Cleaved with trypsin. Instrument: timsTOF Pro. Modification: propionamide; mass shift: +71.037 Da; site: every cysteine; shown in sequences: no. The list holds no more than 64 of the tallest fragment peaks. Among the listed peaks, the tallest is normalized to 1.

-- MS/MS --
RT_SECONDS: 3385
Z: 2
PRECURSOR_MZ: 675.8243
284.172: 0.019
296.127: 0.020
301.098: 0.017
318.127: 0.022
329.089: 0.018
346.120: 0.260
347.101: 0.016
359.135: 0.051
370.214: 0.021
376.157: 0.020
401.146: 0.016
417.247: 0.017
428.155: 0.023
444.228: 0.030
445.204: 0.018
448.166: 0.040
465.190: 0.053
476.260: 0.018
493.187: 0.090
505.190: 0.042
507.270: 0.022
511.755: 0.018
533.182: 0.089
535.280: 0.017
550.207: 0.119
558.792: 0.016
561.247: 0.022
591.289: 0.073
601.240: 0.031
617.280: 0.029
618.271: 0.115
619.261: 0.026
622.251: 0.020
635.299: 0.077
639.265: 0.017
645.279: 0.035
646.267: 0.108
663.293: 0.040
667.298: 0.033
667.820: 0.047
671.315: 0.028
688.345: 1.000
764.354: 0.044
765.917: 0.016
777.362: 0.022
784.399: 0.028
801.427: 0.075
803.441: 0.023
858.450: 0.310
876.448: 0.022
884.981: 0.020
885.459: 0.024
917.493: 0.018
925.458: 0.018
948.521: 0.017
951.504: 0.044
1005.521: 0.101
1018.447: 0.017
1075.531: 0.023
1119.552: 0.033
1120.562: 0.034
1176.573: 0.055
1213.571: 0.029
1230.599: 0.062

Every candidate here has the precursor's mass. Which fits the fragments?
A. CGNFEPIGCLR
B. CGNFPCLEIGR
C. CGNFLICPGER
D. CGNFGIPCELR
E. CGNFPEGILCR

Choice D, CGNFGIPCELR.

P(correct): 99%
Labelled peaks: a3+ 318.127 | b3-NH3+ 329.089 | b3+ 346.120 | int PCE 401.146 | y3+ 417.247 | a4+ 465.190 | b4+ 493.187 | b5-NH3+ 533.182 | b5+ 550.207 | y4+ 591.289 | a6+ 635.299 | b6-H2O+ 645.279 | b6-NH3+ 646.267 | b6+ 663.293 | precursor-NH3++ 667.298 | y5-NH3+ 671.315 | y5+ 688.345 | y6-NH3+ 784.399 | y6+ 801.427 | y7+ 858.450 | y8+ 1005.521 | y9+ 1119.552 | y9+ isotope 1120.562 | y10+ 1176.573